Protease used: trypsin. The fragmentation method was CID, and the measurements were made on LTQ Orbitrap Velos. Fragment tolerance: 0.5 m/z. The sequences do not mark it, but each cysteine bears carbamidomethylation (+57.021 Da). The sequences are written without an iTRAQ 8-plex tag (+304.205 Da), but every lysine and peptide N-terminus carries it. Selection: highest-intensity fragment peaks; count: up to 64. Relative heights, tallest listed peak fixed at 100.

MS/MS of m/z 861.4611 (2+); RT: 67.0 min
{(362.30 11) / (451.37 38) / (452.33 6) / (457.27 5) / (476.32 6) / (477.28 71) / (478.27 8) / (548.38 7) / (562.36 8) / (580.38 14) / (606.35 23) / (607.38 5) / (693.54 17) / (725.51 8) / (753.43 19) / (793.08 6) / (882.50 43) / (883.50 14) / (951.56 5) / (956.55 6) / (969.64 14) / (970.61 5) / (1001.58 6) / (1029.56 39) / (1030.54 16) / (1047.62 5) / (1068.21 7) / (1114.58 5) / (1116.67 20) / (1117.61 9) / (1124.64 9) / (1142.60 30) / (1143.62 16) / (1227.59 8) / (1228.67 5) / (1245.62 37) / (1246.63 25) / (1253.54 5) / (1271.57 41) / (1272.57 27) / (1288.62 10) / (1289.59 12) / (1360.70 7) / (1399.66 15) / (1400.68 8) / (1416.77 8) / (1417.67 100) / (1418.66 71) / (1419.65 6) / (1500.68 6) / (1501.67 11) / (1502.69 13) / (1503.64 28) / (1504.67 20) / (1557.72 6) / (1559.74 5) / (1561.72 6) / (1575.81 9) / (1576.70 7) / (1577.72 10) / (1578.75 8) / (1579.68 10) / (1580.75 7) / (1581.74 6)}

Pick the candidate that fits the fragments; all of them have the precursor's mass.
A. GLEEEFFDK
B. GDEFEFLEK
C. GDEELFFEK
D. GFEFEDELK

(B)

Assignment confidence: 99%
Assigned peaks: 362.30 = b1; 451.37 = y1; 452.33 = y1 13C; 476.32 = y5-H2O++; 477.28 = b2; 478.27 = b2 13C; 562.36 = y2-H2O; 580.38 = y2; 606.35 = b3; 607.38 = b3 13C; 693.54 = y3; 725.51 = a4; 753.43 = b4; 882.50 = b5; 883.50 = b5 13C; 951.56 = y5-H2O; 969.64 = y5; 970.61 = y5 13C; 1001.58 = a6; 1029.56 = b6; 1030.54 = b6 13C; 1114.58 = a7; 1116.67 = y6; 1117.61 = y6 13C; 1124.64 = b7-H2O; 1142.60 = b7; 1143.62 = b7 13C; 1245.62 = y7; 1246.63 = y7 13C; 1253.54 = b8-H2O; 1271.57 = b8; 1272.57 = b8 13C; 1360.70 = y8